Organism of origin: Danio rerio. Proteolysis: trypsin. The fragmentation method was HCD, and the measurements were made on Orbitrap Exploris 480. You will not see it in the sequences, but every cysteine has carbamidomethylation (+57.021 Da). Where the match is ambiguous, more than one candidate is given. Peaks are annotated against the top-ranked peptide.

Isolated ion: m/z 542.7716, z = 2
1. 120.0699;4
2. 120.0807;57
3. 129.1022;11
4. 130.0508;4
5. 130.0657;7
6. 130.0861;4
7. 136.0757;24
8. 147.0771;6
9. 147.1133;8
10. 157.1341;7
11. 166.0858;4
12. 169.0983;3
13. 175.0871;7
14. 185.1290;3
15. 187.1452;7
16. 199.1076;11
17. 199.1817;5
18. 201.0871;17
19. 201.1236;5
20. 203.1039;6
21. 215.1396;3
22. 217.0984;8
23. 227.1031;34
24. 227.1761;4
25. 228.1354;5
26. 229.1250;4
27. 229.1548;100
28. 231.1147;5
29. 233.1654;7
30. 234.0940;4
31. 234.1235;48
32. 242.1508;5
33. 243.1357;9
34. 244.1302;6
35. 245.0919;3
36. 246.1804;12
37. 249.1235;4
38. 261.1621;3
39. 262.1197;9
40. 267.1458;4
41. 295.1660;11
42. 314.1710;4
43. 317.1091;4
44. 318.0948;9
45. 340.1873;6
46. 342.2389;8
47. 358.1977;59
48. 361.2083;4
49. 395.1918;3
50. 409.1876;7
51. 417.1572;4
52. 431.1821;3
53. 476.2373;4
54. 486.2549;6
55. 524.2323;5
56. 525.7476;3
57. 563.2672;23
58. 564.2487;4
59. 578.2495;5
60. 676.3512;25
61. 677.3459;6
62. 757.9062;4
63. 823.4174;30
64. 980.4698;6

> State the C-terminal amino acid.
Lysine, K.

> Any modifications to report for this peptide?
No, there is none to report.

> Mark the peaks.
147.1133: y1 +K | 246.1804: y2 +V | 361.2083: y3 +D | 476.2373: y4 +D | 563.2672: y5 +S | 676.3512: y6 +I | 823.4174: y7 +F | 262.1197: b2 +NF | 409.1876: b3 +F | 129.1022: y1-18 | 130.0861: y1-17 | 229.1548: y2-17 | 245.0919: b2-17 | 234.1235: a2 | 201.1236: int. IS | 233.1654: int. FI-28 | 261.1621: int. FI | 318.0948: int. SDD | 120.0807: immonium F

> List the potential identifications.
NFFISDDVK
Chance of being right: 0.99
Other candidates: none in contention